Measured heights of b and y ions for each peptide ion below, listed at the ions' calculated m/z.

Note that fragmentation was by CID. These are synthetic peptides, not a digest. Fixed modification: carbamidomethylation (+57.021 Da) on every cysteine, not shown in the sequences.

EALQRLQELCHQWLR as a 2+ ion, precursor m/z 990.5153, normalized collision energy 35
288.203 2 y(2)
314.171 2 b(3)
420.240 1 b(7)^2
442.230 2 b(4)
474.282 14 y(3)
484.762 1 b(8)^2
506.761 1 y(7)^2
541.304 1 b(9)^2
571.282 3 y(8)^2
598.331 21 b(5)
602.341 18 y(4)
621.319 2 b(10)^2
635.311 3 y(9)^2
689.848 19 b(11)^2
691.854 4 y(10)^2
711.415 11 b(6)
739.400 38 y(5)
753.878 66 b(12)^2
769.904 18 y(11)^2
833.933 16 y(12)^2
839.473 47 b(7)
846.917 30 b(13)^2
890.475 22 y(13)^2
899.430 37 y(6)
903.459 44 b(14)^2
968.516 91 b(8)
1012.515 100 y(7)
1081.600 30 b(9)
1141.557 30 y(8)
1241.631 24 b(10)
1269.616 36 y(9)
1378.690 27 b(11)
1382.700 51 y(10)
1506.748 13 b(12)
1538.801 1 y(11)
1666.859 2 y(12)
1692.828 5 b(13)
1779.943 3 y(13)
1805.911 28 b(14)

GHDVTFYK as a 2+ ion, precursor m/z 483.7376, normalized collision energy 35
147.113 3 y(1)
195.088 44 b(2)
255.619 1 b(5)^2
310.115 22 b(3)
310.176 22 y(2)
329.153 1 b(6)^2
329.184 1 y(5)^2
409.183 7 b(4)
455.227 15 y(7)^2
457.245 9 y(3)
510.231 4 b(5)
558.292 12 y(4)
657.299 36 b(6)
657.361 36 y(5)
772.388 100 y(6)
820.362 18 b(7)

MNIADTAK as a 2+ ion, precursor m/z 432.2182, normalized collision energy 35
147.113 3 y(1)
218.150 4 y(2)
246.091 64 b(2)
253.134 1 y(5)^2
309.676 4 y(6)^2
319.198 12 y(3)
359.175 27 b(3)
366.698 2 y(7)^2
434.225 1 y(4)
505.262 81 y(5)
545.239 5 b(5)
618.346 100 y(6)
646.286 1 b(6)
717.324 2 b(7)
732.389 44 y(7)

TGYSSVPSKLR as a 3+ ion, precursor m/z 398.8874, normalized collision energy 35
159.076 10 b(2)
175.119 1 y(1)
208.653 1 y(3)^2
252.169 1 y(4)^2
288.203 1 y(2)
300.695 14 y(5)^2
322.140 5 b(3)
350.229 2 y(6)^2
409.172 1 b(4)
416.298 1 y(3)
437.261 38 y(8)^2
454.230 1 b(9)^2
496.204 1 b(5)
503.330 1 y(4)
510.772 2 b(10)^2
518.793 100 y(9)^2
547.304 22 y(10)^2
595.272 1 b(6)
600.383 8 y(5)
692.325 1 b(7)
699.451 1 y(6)
779.357 1 b(8)
786.483 1 y(7)
873.515 1 y(8)
907.452 1 b(9)
1020.536 1 b(10)

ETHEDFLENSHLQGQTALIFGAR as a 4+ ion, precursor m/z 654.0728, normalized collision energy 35
225.627 2 y(4)^2
231.098 1 b(2)
246.156 3 y(2)
249.103 1 b(4)^2
282.169 7 y(5)^2
303.178 33 y(3)
338.711 7 y(6)^2
368.156 1 b(3)
374.229 3 y(7)^2
424.753 3 y(8)^2
447.190 1 b(11)^3
450.246 100 y(4)
471.265 1 y(13)^3
488.782 1 y(9)^2
497.199 1 b(4)
500.276 1 y(14)^3
501.214 1 b(8)^2
517.293 1 y(10)^2
527.571 1 b(13)^3
538.290 1 y(15)^3
546.578 2 b(14)^3
558.236 1 b(9)^2
563.330 62 y(5)
581.304 1 y(16)^3
581.322 1 y(11)^2
589.264 5 b(15)^3
601.752 2 b(10)^2
612.226 1 b(5)
622.947 32 b(16)^3
646.626 1 b(17)^3
670.281 1 b(11)^2
676.414 45 y(6)
684.320 85 b(18)^3
726.823 1 b(12)^2
747.451 7 y(7)
749.378 1 y(20)^3
749.910 1 y(14)^2
759.294 3 b(6)
790.045 17 b(21)^3
790.852 10 b(13)^2
795.065 1 y(21)^3
806.931 1 y(15)^2
813.724 4 b(22)^3
819.363 1 b(14)^2
828.747 1 y(22)^3
848.499 5 y(8)
871.453 1 y(16)^2
872.378 1 b(7)
883.392 12 b(15)^2
933.916 16 b(16)^2
969.435 79 b(17)^2
976.557 1 y(9)
1001.421 1 b(8)
1001.529 1 y(18)^2
1025.977 92 b(18)^2
1033.579 1 y(10)
1082.519 22 b(19)^2
1115.464 1 b(9)
1161.637 1 y(11)
1202.496 1 b(10)
1274.722 1 y(12)
1580.698 1 b(13)

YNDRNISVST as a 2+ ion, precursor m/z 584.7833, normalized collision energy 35
207.098 19 y(2)
278.114 3 b(2)
306.166 3 y(3)
332.146 1 b(5)^2
388.688 1 b(6)^2
388.717 1 y(7)^2
393.140 9 b(3)
393.198 9 y(4)
432.204 6 b(7)^2
446.230 1 y(8)^2
481.738 33 b(8)^2
503.252 6 y(9)^2
506.282 2 y(5)
525.254 61 b(9)^2
549.242 9 b(4)
620.325 1 y(6)
663.284 4 b(5)
776.369 42 b(6)
776.426 42 y(7)
863.401 22 b(7)
891.453 5 y(8)
962.469 100 b(8)
1005.496 1 y(9)
1049.501 3 b(9)

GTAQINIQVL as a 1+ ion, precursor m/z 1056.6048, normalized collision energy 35
358.172 1 b(4)
359.229 1 y(3)
471.256 3 b(5)
472.313 1 y(4)
585.299 5 b(6)
586.356 5 y(5)
698.383 34 b(7)
699.440 4 y(6)
826.442 22 b(8)
827.499 3 y(7)
898.536 2 y(8)
925.510 100 b(9)

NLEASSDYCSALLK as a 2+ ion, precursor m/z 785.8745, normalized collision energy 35
228.134 8 b(2)
260.197 7 y(2)
357.177 26 b(3)
373.281 10 y(3)
428.214 26 b(4)
444.318 8 y(4)
485.239 1 y(8)^2
515.246 15 b(5)
531.350 18 y(5)
572.271 2 y(10)^2
602.278 5 b(6)
607.790 4 y(11)^2
672.311 29 y(12)^2
691.381 30 y(6)
717.305 15 b(7)
728.853 7 y(13)^2
854.444 31 y(7)
880.368 9 b(8)
969.471 37 y(8)
1040.399 7 b(9)
1056.503 60 y(9)
1127.431 5 b(10)
1143.535 100 y(10)
1198.468 11 b(11)
1214.572 86 y(11)
1311.552 13 b(12)
1343.615 55 y(12)
1424.636 12 b(13)

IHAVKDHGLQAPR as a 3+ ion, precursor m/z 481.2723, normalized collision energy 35
172.108 1 y(3)^2
175.119 1 y(1)
211.132 1 b(4)^2
236.137 1 y(4)^2
251.150 18 b(2)
272.172 1 y(2)
275.179 1 b(5)^2
292.679 1 y(5)^2
321.190 1 y(6)^2
322.187 4 b(3)
332.692 1 b(6)^2
343.209 2 y(3)
389.720 4 y(7)^2
401.222 3 b(7)^2
421.256 2 b(4)
429.733 2 b(8)^2
447.233 2 y(8)^2
471.267 5 y(4)
486.275 1 b(9)^2
511.281 5 y(9)^2
549.351 1 b(5)
550.304 1 b(10)^2
560.815 11 y(10)^2
584.352 2 y(5)
585.823 1 b(11)^2
596.333 100 y(11)^2
634.349 1 b(12)^2
641.373 5 y(6)
664.378 3 b(6)
664.863 3 y(12)^2
778.432 2 y(7)
801.437 1 b(7)
858.458 1 b(8)
893.459 1 y(8)
1021.554 1 y(9)
1120.622 1 y(10)

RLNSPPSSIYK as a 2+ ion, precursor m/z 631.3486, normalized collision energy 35
270.192 3 b(2)
284.664 4 b(5)^2
310.176 44 y(2)
333.190 3 b(6)^2
376.706 1 b(7)^2
384.235 3 b(3)
420.222 3 b(8)^2
423.260 5 y(3)
471.267 16 b(4)
476.764 4 b(9)^2
510.292 6 y(4)
553.298 1 y(10)^2
558.296 4 b(10)^2
568.320 3 b(5)
597.324 1 y(5)
665.373 1 b(6)
694.377 3 y(6)
752.405 9 b(7)
791.430 13 y(7)
839.437 28 b(8)
878.462 4 y(8)
952.521 100 b(9)
992.505 2 y(9)
1105.589 3 y(10)
1115.584 43 b(10)

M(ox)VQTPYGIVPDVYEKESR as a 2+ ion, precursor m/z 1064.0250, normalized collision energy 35
375.170 4 b(3)
391.194 2 y(3)
476.217 8 b(4)
519.289 6 y(4)
561.775 1 y(9)^2
573.270 1 b(5)
611.309 1 y(10)^2
648.331 3 y(5)
696.362 1 y(12)^2
736.333 1 b(6)
777.894 1 y(13)^2
793.355 1 b(7)
811.394 13 y(6)
826.420 21 y(14)^2
868.932 1 b(15)^2
876.944 13 y(15)^2
906.439 11 b(8)
910.463 27 y(7)
933.453 7 b(16)^2
940.973 3 y(16)^2
990.507 1 y(17)^2
1005.507 19 b(9)
1025.490 4 y(8)
1102.560 1 b(10)
1122.543 100 y(9)
1217.587 4 b(11)
1221.611 41 y(10)
1316.656 3 b(12)
1334.695 7 y(11)
1391.717 16 y(12)
1479.719 1 b(13)
1554.780 3 y(13)
1608.761 2 b(14)
1651.833 43 y(14)
1736.856 1 b(15)
1752.880 6 y(15)
1865.899 2 b(16)
1880.939 1 y(16)
1952.931 1 b(17)
1980.007 1 y(17)